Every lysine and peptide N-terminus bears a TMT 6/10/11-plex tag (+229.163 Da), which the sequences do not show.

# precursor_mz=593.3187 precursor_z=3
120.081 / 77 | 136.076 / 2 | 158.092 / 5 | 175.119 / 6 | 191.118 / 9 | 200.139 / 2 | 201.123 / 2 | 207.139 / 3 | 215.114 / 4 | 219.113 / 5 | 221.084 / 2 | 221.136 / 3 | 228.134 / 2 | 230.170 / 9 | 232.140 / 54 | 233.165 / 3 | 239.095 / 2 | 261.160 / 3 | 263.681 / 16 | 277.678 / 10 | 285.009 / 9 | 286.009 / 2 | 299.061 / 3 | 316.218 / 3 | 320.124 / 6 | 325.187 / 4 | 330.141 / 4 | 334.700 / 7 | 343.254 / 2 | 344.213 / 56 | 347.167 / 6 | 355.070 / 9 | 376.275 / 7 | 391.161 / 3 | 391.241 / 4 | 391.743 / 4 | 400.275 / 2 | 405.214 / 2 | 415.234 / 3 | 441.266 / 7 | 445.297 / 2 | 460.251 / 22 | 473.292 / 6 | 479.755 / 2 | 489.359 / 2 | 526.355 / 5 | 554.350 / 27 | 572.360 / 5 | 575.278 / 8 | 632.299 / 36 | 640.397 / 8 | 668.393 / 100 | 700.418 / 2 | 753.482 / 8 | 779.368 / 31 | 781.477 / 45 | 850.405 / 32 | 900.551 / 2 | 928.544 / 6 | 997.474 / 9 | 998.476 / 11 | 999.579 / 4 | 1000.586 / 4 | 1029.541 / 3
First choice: NPLNLFAFGDIDGR
Chance of being right: 99%
Molecular formula: C78[13C]4H125N20[15N]O23
Monoisotopic mass: 1776.9362 Da
Matched intensity: 84%
From protein: RE33981p (anon-EST:Posey268, Q9W5T4)
What each peak is:
m/z 175.12: y1 +R
m/z 232.14: y2 +G
m/z 347.17: y3 +D
m/z 460.25: y4 +I
m/z 575.28: y5 +D
m/z 632.30: y6 +G
m/z 779.37: y7 +F
m/z 850.41: y8 +A
m/z 997.47: y9 +F
m/z 344.21: b1 +N
m/z 441.27: b2 +P
m/z 554.35: b3 +L
m/z 668.39: b4 +N
m/z 781.48: b5 +L
m/z 928.54: b6 +F
m/z 999.58: b7 +A
m/z 158.09: y1-NH3
m/z 215.11: y2-NH3
m/z 330.14: y3-NH3
m/z 316.22: a1
m/z 526.36: a3
m/z 640.40: a4
m/z 753.48: a5
m/z 900.55: a6
m/z 191.12: int FA-CO
m/z 200.14: int LN-CO
m/z 219.11: int FA
m/z 228.13: int LN
m/z 233.17: int LF-CO
m/z 261.16: int LF
m/z 320.12: int FGD
m/z 325.19: int PLN
m/z 391.16: int AFGD
m/z 120.08: Imm-F
m/z 230.17: cleaved tag
m/z 998.48: y9 M+1
m/z 1000.59: b7 M+1

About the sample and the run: The sample was prepared from Drosophila melanogaster. Sample conditions: run type: fraction series; strain: w1118; material: thorax (skeletal muscle), male; mixed conditions: age 1 week and 8 weeks; fraction: 15. Digestion protease: trypsin. Mass spectrometer Orbitrap Fusion, fragmentation HCD.